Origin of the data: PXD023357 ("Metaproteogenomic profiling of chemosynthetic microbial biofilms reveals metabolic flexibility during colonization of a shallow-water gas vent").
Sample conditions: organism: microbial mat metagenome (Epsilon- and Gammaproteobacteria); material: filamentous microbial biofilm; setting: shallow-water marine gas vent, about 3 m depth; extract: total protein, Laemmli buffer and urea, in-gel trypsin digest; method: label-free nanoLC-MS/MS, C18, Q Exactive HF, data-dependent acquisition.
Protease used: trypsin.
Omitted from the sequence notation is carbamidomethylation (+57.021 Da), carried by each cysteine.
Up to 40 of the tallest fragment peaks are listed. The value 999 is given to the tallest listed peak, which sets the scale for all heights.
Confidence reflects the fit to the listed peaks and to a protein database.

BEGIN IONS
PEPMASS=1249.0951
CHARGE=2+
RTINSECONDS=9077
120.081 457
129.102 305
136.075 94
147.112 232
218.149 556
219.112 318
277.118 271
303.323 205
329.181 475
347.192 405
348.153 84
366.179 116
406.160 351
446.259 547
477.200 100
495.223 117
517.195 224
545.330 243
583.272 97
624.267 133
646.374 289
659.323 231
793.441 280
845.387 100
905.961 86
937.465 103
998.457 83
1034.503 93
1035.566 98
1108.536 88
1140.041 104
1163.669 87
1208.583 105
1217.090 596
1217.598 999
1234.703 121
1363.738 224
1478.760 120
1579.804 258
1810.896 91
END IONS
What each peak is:
147.112,y1 +K
218.149,y2 +A
347.192,y3 +E
446.259,y4 +V
545.330,y5 +V
646.374,y6 +T
793.441,y7 +F
1035.566,y9 +EL
1163.669,y10 +K
1234.703,y11 +A
1363.738,y12 +E
1478.760,y13 +D
1579.804,y14 +T
937.465,y16++ +FM[+15.9949]
1140.041,y19++ +FEE
219.112,b2 +FA
366.179,b3 +F
495.223,b4 +E
624.267,b5 +E
129.102,y1-H2O
329.181,y3-H2O
1217.090,parent-CH4SO++
277.118,FE internal
348.153,AFE internal
406.160,FEE internal
477.200,AFEE internal
120.081,imm. F
1217.598,parent-CH4SO++ 13C
Match: FAFEEFM[+15.9949]TDEAKELFTVVEAK (99%)
Formula: C115H169N23O37S | Calculated mass: 2496.1770 Da | Share of listed intensity explained: 84% | Bond coverage: 17 of 20 | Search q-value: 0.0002 | Measured neutral mass: 2496.176 Da